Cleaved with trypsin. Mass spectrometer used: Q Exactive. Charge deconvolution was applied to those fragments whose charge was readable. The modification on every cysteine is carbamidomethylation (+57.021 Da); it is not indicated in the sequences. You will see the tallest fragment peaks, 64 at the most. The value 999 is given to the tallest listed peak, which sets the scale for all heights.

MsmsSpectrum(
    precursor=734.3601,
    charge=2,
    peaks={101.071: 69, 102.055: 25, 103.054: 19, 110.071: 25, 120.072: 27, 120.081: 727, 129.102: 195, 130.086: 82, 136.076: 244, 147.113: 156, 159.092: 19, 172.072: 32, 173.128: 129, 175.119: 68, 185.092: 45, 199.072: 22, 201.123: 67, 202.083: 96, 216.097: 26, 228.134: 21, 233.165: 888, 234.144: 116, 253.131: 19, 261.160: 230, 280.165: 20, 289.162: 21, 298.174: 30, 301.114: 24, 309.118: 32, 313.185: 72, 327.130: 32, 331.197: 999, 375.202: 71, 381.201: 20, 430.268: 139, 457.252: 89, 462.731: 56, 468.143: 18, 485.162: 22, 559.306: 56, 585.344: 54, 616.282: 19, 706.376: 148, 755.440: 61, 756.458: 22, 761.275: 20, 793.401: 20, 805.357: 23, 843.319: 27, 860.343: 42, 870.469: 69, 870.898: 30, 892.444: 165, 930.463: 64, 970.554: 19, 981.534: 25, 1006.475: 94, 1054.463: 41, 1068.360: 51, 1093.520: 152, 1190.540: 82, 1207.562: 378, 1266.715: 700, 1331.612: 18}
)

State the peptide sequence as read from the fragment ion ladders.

The precursor ion (m/z 734.3601, charge 2+) has a neutral mass of 1466.706 Da.

Beginning at water plus a proton (19.018), read the y ions from the C-terminus:
y1 147.113: +128.095 = K
y2 234.144: +87.031 = S
y3 331.197: +97.053 = P
y4 430.268: +99.071 = V
y5 559.306: +129.038 = E
y6 706.376: +147.070 = F
y(n) 892.444: +186.068 = a mass that would fit W, or A + D, or E + G
y(n) 1006.475: +114.031 = N
y(n) 1093.520: +87.045 = S
y(n) 1207.562: +114.042 = N
MH+ - last y ion: 260.15 = a mass that would fit F + L/I

The b-ion series, read from the N-terminus, with a start of 1.007 (one proton):
b2 261.160: +260.153 = a mass that would fit F + L/I
b3 375.202: +114.042 = N

That gives <gap 260.153>NSN<gap 186.068>FEVPSK; these steps do not settle the rest.

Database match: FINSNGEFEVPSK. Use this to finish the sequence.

Gap 260.153 -> FI (260.152)
Gap 186.068 -> GE (186.064)
Calculated mass 1466.704 Da; observed 1466.706 Da.

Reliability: 99%
Annotated peaks: 331.197: y3, 233.165: a2, 120.081: immonium F, 1207.562: y11, 261.160: b2, 129.102: y1-H2O, 892.444: y8, 147.113: y1, 1093.520: y10, 706.376: y6, 430.268: y4, 234.144: y2, 202.083: NS internal, 1006.475: y9, 130.086: y1-NH3, 1190.540: y11-NH3, 313.185: y3-H2O, 375.202: b3, 559.306: y5, 185.092: PS internal, 172.072: NG internal, 102.055: immonium E, 301.114: NGE internal, 228.134: IN internal, 616.282: b6-NH3